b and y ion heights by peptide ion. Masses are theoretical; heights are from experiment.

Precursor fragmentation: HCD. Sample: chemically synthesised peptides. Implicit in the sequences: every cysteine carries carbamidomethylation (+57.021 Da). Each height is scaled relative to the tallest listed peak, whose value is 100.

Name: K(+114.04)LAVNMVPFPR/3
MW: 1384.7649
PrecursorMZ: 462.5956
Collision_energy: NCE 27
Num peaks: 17
175.119 3 y1+
258.650 12 y4++
272.172 5 y2+
320.692 3 b5++
356.229 5 b2+
373.705 5 y6++
386.213 1 b6++
419.240 2 y3+
427.266 2 b3+
480.260 2 y8++
516.293 100 y4+
526.335 4 b4+
615.361 3 y5+
640.378 39 b5+
746.402 39 y6+
771.418 39 b6+
870.487 2 b7+

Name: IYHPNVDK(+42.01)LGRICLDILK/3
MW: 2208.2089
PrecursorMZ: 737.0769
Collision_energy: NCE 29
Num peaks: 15
147.113 15 y1+
187.144 2 y3++
260.197 7 y2+
277.155 2 b2+
373.281 7 y3+
414.214 46 b3+
488.308 1 y4+
685.913 6 y11++
839.405 2 b7+
849.982 7 y14++
898.509 100 y15++
918.975 18 b15++
967.038 10 y16++
975.517 10 b16++
1032.059 4 b17++

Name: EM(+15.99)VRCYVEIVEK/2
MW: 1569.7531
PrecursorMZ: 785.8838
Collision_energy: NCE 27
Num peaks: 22
147.113 55 y1+
276.155 84 y2+
277.085 2 b2+
375.224 72 y3+
428.178 2 b6++
477.712 13 b7++
488.308 41 y4+
532.255 3 b4+
542.234 100 b8++
598.776 50 b9++
617.350 17 y5+
648.310 12 b10++
716.419 5 y6+
721.363 12 y11++
855.349 7 b6+
879.482 3 y7+
954.417 22 b7+
1039.513 7 y8+
1083.460 96 b8+
1196.544 66 b9+
1295.612 62 b10+
1424.655 33 b11+

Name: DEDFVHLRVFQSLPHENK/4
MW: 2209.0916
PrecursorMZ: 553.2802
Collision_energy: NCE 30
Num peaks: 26
147.113 4 y1+
245.077 40 b2+
261.156 13 y2+
312.659 29 y5++
360.104 24 b3+
390.198 7 y3+
452.246 2 y11+++
462.898 4 b11+++
489.940 6 y12+++
506.746 2 b8++
507.172 6 b4+
527.257 12 y4+
535.627 49 y13+++
568.650 27 y14+++
607.641 6 b15+++
617.672 28 y15+++
624.310 60 y5+
656.015 100 y16+++
677.865 5 y11++
693.844 15 b11++
734.407 16 y12++
737.360 27 b12++
743.299 2 b6+
802.936 28 y13++
824.426 6 y7+
852.471 9 y14++

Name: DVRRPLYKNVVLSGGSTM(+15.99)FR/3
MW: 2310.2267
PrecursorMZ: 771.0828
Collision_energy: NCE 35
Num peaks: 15
175.119 100 y1+
264.156 7 b4++
322.187 14 y2+
371.204 14 b3+
514.804 43 b8++
527.305 14 b4+
571.825 64 b9++
621.359 50 b10++
670.893 71 b11++
727.436 50 b12++
827.973 14 b15++
858.377 36 y8+
900.505 21 b7+
971.461 29 y9+
1070.530 14 y10+

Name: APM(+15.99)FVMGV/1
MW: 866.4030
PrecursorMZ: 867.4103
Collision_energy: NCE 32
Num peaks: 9
169.097 12 b2+
306.148 14 y3+
316.133 37 b3+
463.201 100 b4+
552.285 4 y5+
562.269 87 b5+
693.310 16 b6+
750.331 8 b7+
796.373 8 y7+

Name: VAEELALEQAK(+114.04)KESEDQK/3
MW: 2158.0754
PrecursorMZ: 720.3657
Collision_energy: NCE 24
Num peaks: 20
147.113 2 y1+
171.113 27 b2+
275.171 12 y2+
300.155 10 b3+
429.198 11 b4+
542.282 9 b5+
553.278 3 y8++
588.796 2 y9++
606.273 3 y5+
613.319 8 b6+
652.826 5 y10++
717.347 22 y11++
773.889 32 y12++
809.408 78 y13++
855.446 2 b8+
865.950 50 y14++
930.471 46 y15++
942.963 9 b16++
994.992 100 y16++
1030.511 51 y17++